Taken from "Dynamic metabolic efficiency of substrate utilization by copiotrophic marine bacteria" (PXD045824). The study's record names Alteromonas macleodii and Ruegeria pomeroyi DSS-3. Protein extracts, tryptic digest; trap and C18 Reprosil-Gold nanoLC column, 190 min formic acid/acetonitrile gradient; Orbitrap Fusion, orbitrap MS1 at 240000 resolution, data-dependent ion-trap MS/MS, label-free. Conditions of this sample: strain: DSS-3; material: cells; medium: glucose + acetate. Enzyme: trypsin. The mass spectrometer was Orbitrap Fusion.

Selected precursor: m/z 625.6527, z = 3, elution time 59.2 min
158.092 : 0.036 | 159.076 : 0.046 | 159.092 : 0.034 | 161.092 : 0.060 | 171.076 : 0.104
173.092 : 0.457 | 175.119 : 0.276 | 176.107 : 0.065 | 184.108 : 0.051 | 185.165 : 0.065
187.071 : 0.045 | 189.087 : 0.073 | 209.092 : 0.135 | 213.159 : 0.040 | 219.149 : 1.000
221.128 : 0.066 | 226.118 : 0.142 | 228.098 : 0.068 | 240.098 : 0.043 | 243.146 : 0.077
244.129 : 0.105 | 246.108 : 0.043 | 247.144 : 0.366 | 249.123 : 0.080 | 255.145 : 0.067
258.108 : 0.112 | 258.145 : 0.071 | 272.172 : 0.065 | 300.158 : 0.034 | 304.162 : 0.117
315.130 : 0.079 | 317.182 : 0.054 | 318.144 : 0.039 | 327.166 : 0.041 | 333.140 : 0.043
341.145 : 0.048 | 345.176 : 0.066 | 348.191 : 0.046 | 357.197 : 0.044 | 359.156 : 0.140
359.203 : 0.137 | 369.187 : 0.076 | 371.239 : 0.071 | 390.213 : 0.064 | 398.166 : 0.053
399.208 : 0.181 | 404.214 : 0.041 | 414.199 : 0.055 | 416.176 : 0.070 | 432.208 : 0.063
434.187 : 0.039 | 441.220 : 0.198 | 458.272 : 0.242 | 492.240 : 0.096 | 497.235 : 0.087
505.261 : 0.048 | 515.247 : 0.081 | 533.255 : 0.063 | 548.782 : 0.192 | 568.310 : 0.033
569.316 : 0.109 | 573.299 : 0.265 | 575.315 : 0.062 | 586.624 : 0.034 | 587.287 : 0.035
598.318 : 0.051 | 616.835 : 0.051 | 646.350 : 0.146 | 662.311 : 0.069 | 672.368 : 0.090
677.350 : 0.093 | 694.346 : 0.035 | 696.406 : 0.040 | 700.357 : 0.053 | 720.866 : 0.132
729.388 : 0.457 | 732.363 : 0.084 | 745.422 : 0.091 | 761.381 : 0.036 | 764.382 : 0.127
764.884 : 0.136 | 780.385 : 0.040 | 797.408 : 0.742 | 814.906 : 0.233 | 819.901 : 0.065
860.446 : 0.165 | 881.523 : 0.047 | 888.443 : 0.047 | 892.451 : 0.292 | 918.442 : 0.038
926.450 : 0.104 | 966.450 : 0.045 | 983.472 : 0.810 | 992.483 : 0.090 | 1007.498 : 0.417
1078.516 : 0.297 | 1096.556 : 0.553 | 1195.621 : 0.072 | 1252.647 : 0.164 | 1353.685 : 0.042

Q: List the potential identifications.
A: VFTSSTGVIGEPMKHER 99%

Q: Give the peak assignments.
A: 158.092 y1-NH3 | 159.076 TG internal | 161.092 TS-CO internal | 171.076 TS-H2O internal | 175.119 y1 | 185.165 VI-CO internal | 187.071 GE internal | 189.087 TS internal | 213.159 VI internal | 219.149 a2 | 221.128 FT-CO internal | 228.098 STG-H2O internal | 246.108 STG internal | 247.144 b2 | 249.123 FT internal | 258.145 TGV internal | 304.162 y2 | 333.140 SSTG internal | 345.176 STGV internal | 348.191 b3 | 357.197 PMK internal | 399.208 y6 2+ | 441.220 y3 | 492.240 y8 2+ | 548.782 y9 2+ | 569.316 y4 | 598.318 y10 2+ | 662.311 b7-H2O | 677.350 y12 2+ | 700.357 y5 | 720.866 y13 2+ | 761.381 b8-H2O | 764.382 y14 2+ | 764.884 y14 2+ iso1 | 780.385 y6-NH3 | 797.408 y6 | 814.906 y15 2+ | 888.443 y16 2+ | 926.450 y7 | 966.450 y8-NH3 | 983.472 y8 | 1096.556 y9 | 1195.621 y10 | 1252.647 y11 | 1353.685 y12
Likely interfering peptide: TAADYGVDVSPR/2 at m/z 625.80, with 173.092 b2 | 244.129 b3 | 272.172 y2 | 359.156 b4 | 359.203 y3 | 458.272 y4 | 573.299 y5 | 672.368 y6 | 729.388 y7 | 892.451 y8 | 1078.516 y10